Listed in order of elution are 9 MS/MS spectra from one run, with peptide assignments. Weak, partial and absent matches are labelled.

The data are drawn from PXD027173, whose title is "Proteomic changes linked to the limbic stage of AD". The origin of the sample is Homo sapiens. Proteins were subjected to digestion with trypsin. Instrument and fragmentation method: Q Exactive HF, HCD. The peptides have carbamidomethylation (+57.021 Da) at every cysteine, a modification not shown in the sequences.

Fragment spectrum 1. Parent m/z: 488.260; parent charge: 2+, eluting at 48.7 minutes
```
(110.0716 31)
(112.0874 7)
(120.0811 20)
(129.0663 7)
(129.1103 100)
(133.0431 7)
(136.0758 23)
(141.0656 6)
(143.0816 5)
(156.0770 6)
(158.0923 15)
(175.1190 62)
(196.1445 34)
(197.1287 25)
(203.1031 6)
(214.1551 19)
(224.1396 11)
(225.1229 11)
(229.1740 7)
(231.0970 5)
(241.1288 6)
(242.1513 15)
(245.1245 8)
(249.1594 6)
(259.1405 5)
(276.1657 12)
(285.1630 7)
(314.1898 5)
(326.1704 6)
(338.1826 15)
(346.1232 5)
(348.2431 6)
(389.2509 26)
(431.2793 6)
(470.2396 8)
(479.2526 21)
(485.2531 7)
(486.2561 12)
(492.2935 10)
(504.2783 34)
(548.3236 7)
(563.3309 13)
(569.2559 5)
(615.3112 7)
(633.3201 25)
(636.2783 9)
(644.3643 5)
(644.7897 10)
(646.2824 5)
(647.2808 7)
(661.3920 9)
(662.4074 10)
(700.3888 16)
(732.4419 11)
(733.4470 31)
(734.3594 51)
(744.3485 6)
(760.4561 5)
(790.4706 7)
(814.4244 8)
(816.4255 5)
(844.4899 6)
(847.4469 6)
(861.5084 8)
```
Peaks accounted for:
| m/z | ion |
|---|---|
| 175.1190 | y1 +R |
| 276.1657 | y2 +T |
| 389.2509 | y3 +I |
| 504.2783 | y4 +D |
| 633.3201 | y5 +E |
| 734.3594 | y6 +T |
| 847.4469 | y7 +L |
| 242.1513 | b2 +QL |
| 158.0923 | y1-NH3 |
| 259.1405 | y2-NH3 |
| 615.3112 | y5-H2O |
| 224.1396 | b2-H2O |
| 225.1229 | b2-NH3 |
| 326.1704 | b3-NH3 |
| 569.2559 | b5-H2O |
| 214.1551 | a2 |
| 479.2526 | parent-H2O^2 |
| 346.1232 | int TED |
| 112.0874 | immonium R-NH3 |
Top candidate: QLTEDITR
ID confidence: very high
Other possibilities: none in contention
Matched intensity: 38%
Cleavage: one end was not made by the enzyme

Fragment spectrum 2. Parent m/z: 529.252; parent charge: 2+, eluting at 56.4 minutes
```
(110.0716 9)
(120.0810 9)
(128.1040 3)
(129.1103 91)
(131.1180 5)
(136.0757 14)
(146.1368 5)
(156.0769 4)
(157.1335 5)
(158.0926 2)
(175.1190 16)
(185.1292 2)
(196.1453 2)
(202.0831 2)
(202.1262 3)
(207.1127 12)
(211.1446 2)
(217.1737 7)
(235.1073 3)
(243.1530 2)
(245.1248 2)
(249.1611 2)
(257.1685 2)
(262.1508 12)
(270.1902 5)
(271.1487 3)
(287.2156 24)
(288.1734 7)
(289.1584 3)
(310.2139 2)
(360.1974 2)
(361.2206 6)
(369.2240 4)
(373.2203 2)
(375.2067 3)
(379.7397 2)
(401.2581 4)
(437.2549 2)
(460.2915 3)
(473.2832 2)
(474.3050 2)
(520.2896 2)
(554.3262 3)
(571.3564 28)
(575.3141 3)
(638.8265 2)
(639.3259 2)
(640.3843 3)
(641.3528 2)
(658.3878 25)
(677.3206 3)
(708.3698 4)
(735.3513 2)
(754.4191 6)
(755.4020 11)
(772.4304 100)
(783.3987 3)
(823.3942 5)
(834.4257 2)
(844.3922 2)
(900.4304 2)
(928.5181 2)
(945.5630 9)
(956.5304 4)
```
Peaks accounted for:
| m/z | ion |
|---|---|
| 175.1190 | y1 +R |
| 373.2203 | y3 +PT |
| 520.2896 | y4 +F |
| 708.3698 | y6 +ST |
| 823.3942 | y7 +D |
| 235.1073 | b2 +AY |
| 158.0926 | y1-NH3 |
| 207.1127 | a2 |
| 120.0810 | immonium F |
| 136.0757 | immonium Y |
Top candidate: AYDSTFPTR
ID confidence: moderate
Other possibilities: none in contention

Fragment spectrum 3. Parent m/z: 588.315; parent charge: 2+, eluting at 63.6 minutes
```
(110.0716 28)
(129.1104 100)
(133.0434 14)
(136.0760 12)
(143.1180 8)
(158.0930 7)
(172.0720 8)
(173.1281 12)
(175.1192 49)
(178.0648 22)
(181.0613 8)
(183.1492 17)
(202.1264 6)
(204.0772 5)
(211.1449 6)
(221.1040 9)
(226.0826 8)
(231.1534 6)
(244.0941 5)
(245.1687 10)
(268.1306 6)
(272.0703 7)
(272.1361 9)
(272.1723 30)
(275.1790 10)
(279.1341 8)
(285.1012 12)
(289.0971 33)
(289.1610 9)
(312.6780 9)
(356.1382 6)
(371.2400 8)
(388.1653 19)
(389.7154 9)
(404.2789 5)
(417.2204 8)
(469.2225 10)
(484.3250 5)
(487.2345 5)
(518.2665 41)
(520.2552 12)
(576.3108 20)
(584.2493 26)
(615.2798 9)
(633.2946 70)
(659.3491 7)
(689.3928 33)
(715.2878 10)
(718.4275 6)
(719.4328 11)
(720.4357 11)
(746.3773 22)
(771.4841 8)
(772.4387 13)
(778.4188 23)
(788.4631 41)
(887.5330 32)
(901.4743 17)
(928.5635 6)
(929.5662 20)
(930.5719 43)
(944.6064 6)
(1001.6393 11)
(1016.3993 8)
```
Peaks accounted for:
| m/z | ion |
|---|---|
| 175.1192 | y1 +R |
| 576.3108 | y5 |
| 689.3928 | y6 +I |
| 788.4631 | y7 +V |
| 887.5330 | y8 +V |
| 289.0971 | b2 +CQ |
| 388.1653 | b3 +V |
| 487.2345 | b4 +V |
| 158.0930 | y1-NH3 |
| 272.0703 | b2-NH3 |
| 469.2225 | b4-H2O |
| 133.0434 | a1 |
Top candidate: CQVVISSNLR
ID confidence: very high
Other possibilities: none in contention
Matched intensity: 26%
Cleavage: one end was not made by the enzyme

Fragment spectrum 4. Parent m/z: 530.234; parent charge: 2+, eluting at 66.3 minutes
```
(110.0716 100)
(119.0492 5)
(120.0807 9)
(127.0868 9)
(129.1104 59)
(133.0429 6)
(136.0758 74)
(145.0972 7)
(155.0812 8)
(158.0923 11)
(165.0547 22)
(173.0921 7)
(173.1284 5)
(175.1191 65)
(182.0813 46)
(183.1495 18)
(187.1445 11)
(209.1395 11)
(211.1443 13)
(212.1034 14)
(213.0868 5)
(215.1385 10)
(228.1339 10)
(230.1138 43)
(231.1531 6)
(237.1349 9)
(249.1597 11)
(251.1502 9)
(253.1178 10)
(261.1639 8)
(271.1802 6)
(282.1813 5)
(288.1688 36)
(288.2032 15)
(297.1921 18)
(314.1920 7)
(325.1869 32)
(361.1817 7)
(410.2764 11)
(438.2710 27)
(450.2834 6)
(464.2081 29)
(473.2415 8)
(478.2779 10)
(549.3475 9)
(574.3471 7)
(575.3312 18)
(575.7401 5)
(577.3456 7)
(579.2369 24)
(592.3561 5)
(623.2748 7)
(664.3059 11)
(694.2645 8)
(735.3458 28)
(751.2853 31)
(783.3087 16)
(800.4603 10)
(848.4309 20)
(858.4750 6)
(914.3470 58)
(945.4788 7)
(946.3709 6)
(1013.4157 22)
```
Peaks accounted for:
| m/z | ion |
|---|---|
| 175.1191 | y1 +R |
| 361.1817 | y3 +AD |
| 623.2748 | y5 +FD |
| 783.3087 | y6 +C |
| 946.3709 | y7 +Y |
| 158.0923 | y1-NH3 |
| 249.1597 | a2 |
| 120.0807 | immonium F |
| 133.0429 | immonium C(cam) |
| 136.0758 | immonium Y |
Top candidate: IYCFDADR
ID confidence: high
Other possibilities: none in contention
Matched intensity: 19%
Cleavage: one end was not made by the enzyme

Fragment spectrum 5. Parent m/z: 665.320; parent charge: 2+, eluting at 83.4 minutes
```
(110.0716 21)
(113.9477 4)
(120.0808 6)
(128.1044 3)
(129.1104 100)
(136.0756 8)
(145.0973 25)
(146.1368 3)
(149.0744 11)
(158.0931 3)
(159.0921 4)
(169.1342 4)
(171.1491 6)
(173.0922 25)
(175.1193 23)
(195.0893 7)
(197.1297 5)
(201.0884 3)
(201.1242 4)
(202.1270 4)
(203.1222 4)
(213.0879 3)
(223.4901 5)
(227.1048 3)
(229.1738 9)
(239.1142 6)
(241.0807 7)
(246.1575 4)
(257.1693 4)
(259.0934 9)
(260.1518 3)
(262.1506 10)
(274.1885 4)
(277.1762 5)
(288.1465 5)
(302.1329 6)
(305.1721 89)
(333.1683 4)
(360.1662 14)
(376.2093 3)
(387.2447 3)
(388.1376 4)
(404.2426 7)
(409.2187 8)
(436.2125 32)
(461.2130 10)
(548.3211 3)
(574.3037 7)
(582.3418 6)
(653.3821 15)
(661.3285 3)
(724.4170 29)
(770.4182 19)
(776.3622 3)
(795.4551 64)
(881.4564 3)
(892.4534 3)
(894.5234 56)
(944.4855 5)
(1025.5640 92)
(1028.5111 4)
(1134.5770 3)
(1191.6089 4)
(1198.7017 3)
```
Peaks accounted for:
| m/z | ion |
|---|---|
| 360.1662 | y3 +HGF |
| 461.2130 | y4 +T |
| 574.3037 | y5 +I |
| 770.4182 | y7 +PV |
| 1028.5111 | y9 +EE |
| 173.0922 | b2 +TA |
| 302.1329 | b3 +E |
| 881.4564 | y8-H2O |
| 145.0973 | a2 |
| 110.0716 | immonium H |
| 120.0808 | immonium F |
Top candidate: TAEEEPVITHGF
ID confidence: moderate
Other possibilities: none in contention

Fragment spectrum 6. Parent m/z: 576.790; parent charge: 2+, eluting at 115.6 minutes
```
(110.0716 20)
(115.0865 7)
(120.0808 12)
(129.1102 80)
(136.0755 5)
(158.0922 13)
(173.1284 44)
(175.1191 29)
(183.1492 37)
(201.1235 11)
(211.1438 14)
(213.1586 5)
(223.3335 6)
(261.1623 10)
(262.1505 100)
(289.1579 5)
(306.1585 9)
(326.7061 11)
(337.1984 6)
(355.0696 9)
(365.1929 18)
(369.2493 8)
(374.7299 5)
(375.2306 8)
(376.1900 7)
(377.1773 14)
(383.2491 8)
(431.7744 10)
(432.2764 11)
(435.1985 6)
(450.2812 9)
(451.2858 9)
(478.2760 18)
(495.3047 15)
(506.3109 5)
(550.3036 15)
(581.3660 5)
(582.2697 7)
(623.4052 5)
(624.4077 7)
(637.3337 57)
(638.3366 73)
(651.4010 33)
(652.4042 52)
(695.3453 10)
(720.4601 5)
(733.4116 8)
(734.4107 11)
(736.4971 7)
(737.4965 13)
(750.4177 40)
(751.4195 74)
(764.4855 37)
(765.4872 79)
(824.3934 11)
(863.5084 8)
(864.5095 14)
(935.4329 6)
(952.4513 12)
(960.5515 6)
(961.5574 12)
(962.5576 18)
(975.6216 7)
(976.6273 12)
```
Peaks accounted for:
| m/z | ion |
|---|---|
| 175.1191 | y1 +R |
| 306.1585 | y2 +M |
| 435.1985 | y3 +E |
| 582.2697 | y4 +F |
| 695.3453 | y5 +L |
| 824.3934 | y6 +E |
| 952.4513 | y7 +Q |
| 201.1235 | b2 +SI |
| 158.0922 | y1-NH3 |
| 935.4329 | y7-NH3 |
| 173.1284 | a2 |
| 120.0808 | immonium F |
Top candidate: SIQELFEMR
ID confidence: high
Other possibilities: none in contention
Matched intensity: 14%
Cleavage: one end was not made by the enzyme

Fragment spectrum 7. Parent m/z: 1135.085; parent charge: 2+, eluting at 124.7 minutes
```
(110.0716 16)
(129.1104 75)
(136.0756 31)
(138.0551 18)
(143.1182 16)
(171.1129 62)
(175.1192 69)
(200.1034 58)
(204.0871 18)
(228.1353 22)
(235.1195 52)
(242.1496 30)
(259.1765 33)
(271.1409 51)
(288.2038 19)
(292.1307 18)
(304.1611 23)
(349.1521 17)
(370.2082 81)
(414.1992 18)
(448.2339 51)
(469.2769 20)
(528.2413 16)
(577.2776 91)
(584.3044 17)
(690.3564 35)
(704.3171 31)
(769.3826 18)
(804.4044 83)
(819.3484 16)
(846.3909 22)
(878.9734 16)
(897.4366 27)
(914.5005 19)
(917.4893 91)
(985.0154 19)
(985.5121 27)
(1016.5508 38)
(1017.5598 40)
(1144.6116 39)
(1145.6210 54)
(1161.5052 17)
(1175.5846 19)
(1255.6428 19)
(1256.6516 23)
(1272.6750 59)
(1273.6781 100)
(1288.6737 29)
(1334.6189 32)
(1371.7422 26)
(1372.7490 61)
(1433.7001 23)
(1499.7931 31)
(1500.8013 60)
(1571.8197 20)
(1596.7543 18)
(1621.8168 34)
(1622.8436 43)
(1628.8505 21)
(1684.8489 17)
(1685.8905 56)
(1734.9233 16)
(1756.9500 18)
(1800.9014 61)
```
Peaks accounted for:
| m/z | ion |
|---|---|
| 175.1192 | y1 +R |
| 288.2038 | y2 +L |
| 448.2339 | y3 +C |
| 577.2776 | y4 +E |
| 690.3564 | y5 +I |
| 804.4044 | y6 +N |
| 917.4893 | y7 +L |
| 1016.5508 | y8 +V |
| 1144.6116 | y9 +Q |
| 1272.6750 | y10 +Q |
| 1371.7422 | y11 +V |
| 1500.8013 | y12 +Q(+0.98) |
| 1571.8197 | y13 +A |
| 1628.8505 | y14 +G |
| 1800.9014 | y16 +DG |
| 171.1129 | b2 +VA |
| 242.1496 | b3 +A |
| 370.2082 | b4 +Q |
| 469.2769 | b5 +V |
| 584.3044 | b6 +D |
| 769.3826 | b9 +GGA |
| 1255.6428 | y10-NH3 |
| 143.1182 | a2 |
| 200.1034 | int AQ |
| 228.1353 | int QV |
| 271.1409 | int AAQ |
| 414.1992 | int AQVD |
| 1017.5598 | y8 isotope |
| 1145.6210 | y9 isotope |
| 1256.6516 | y10-NH3 isotope |
Top candidate: VAAQVDGGAQ(+0.98)VQQVLNIECLR
ID confidence: moderate
Other possibilities: VAAQVDGGAQVQ(+0.98)QVLNIECLR, very low
Localization is not certain.

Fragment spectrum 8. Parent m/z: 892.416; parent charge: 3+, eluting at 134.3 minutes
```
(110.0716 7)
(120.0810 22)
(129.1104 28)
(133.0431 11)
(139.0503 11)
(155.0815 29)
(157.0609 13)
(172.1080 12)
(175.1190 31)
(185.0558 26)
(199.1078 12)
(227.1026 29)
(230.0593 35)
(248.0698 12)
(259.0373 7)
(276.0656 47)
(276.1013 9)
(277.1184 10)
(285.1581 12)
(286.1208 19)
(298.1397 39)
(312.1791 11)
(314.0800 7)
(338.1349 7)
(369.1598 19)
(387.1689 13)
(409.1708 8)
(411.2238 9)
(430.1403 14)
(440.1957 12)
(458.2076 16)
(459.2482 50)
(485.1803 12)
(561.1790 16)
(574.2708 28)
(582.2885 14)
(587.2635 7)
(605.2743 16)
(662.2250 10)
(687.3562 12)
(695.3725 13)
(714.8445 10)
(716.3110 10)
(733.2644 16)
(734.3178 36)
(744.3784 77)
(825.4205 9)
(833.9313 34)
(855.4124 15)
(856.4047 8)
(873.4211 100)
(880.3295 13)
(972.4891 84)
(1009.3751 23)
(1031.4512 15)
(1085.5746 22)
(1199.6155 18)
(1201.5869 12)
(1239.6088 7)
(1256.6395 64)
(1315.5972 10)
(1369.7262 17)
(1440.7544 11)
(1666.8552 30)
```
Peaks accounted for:
| m/z | ion |
|---|---|
| 175.1190 | y1 +R |
| 312.1791 | y2 +H |
| 459.2482 | y3 +F |
| 574.2708 | y4 +D |
| 687.3562 | y5 +L |
| 744.3784 | y6 +G |
| 873.4211 | y7 +E |
| 972.4891 | y8 +V |
| 1085.5746 | y9 +L |
| 1199.6155 | y10 +N |
| 1256.6395 | y11 +G |
| 1369.7262 | y12 +L |
| 1440.7544 | y13 +A |
| 1666.8552 | y15 +PE |
| 833.9313 | y15^2 |
| 276.0656 | b2 +CD |
| 430.1403 | b4 +PG |
| 561.1790 | b5 +M |
| 662.2250 | b6 +T |
| 733.2644 | b7 +A |
| 880.3295 | b8 +F |
| 1009.3751 | b9 +E |
| 855.4124 | y7-H2O |
| 1239.6088 | y11-NH3 |
| 825.4205 | y15-NH3^2 |
| 133.0431 | a1 |
| 248.0698 | a2 |
| 155.0815 | int PG |
| 199.1078 | int EP-CO |
| 227.1026 | int EP |
| 277.1184 | int FE |
| 285.1581 | int LGN |
| 286.1208 | int PGM |
| 298.1397 | int PEA |
| 387.1689 | int PGMT |
| 411.2238 | int PEAL |
| 458.2076 | int PGMTA |
| 582.2885 | int PEALGN |
| 605.2743 | int PGMTAF |
| 110.0716 | immonium H |
| 120.0810 | immonium F |
Top candidate: CDPGMTAFEPEALGNLVEGLDFHR
ID confidence: very high
Other possibilities: none in contention
Matched intensity: 76%
Cleavage: one end was not made by the enzyme

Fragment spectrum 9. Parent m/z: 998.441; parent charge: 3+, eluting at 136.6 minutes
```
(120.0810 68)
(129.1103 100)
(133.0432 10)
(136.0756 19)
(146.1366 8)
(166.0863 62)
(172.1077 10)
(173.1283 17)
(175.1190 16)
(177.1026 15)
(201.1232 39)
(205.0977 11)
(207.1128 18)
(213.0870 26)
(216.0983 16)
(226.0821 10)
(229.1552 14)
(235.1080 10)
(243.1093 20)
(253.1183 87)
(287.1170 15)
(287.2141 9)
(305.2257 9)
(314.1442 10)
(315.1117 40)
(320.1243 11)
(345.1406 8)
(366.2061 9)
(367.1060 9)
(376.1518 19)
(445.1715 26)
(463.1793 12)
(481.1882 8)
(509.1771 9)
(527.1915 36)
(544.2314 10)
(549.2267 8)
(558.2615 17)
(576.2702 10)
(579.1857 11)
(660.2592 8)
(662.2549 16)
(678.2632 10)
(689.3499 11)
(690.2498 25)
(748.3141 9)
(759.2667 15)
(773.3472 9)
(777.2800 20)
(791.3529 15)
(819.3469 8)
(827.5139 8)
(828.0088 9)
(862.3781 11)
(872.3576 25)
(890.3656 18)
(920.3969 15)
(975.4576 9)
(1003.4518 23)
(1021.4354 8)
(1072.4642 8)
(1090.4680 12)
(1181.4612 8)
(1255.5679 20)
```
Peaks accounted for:
| m/z | ion |
|---|---|
| 166.0863 | y1 +F |
| 253.1183 | y2 +S |
| 366.2061 | y3 +L |
| 1255.5679 | y11 |
| 205.0977 | b2 +GF |
| 549.2267 | b5 +SQE |
| 678.2632 | b6 +E |
| 791.3529 | b7 +L |
| 920.3969 | b8 +E |
| 1021.4354 | b9 +T |
| 1181.4612 | b10 +C |
| 235.1080 | y2-H2O |
| 660.2592 | b6-H2O |
| 773.3472 | b7-H2O |
| 1003.4518 | b9-H2O |
| 177.1026 | a2 |
| 314.1442 | int NQA |
| 315.1117 | int PGC |
| 345.1406 | int SQE |
| 376.1518 | int PDY |
| 463.1793 | int PDYS |
| 527.1915 | int PGCPD |
| 689.3499 | int PDYSIL |
| 690.2498 | int PGCPDY |
| 120.0810 | immonium F |
| 133.0432 | immonium C(cam) |
| 136.0756 | immonium Y |
Top candidate: GFSQEELETCMINQAPGCPDYSILSF
ID confidence: high
Other possibilities: none in contention
Matched intensity: 49%
Cleavage: one end was not made by the enzyme